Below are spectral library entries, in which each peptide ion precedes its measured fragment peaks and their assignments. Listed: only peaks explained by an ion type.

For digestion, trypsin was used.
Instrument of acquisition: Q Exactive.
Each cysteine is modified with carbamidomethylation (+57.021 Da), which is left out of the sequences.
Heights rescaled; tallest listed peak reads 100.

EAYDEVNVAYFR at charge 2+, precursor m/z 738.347
- 102.055 : 10 = a1
- 120.081 : 10 = imm F
- 136.076 : 100 = imm Y
- 173.092 : 23 = a2
- 175.119 : 19 = y1
- 183.077 : 8 = b2-18
- 201.087 : 17 = b2
- 214.118 : 12 = VN internal
- 245.077 : 19 = DE internal
- 251.104 : 4 = YD-28 internal
- 279.098 : 22 = YD internal
- 305.161 : 11 = y2-17
- 322.187 : 6 = y2
- 346.138 : 5 = b3-18
- 408.140 : 4 = YDE internal
- 461.169 : 9 = b4-18
- 468.227 : 3 = y3-17
- 485.250 : 12 = y3
- 556.289 : 20 = y4
- 655.354 : 10 = y5
- 752.370 : 5 = y6-17
- 769.397 : 53 = y6
- 868.467 : 44 = y7
- 997.510 : 25 = y8
- 1112.536 : 32 = y9
- 1275.601 : 7 = y10
Confidence in the match: 0.99

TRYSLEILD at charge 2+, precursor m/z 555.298
- 102.056 : 4 = imm E
- 136.076 : 8 = imm Y
- 173.129 : 2 = SL-28 internal
- 201.123 : 2 = SL internal
- 215.140 : 2 = LE-28 internal
- 241.130 : 5 = b2-17
- 243.134 : 2 = LE internal
- 247.129 : 8 = y2
- 258.155 : 2 = b2
- 508.253 : 3 = b4
- 593.345 : 4 = a5
- 621.341 : 9 = b5
- 722.387 : 18 = a6
- 750.380 : 100 = b6
- 835.466 : 16 = a7
- 863.466 : 23 = b7
Confidence in the match: 0.99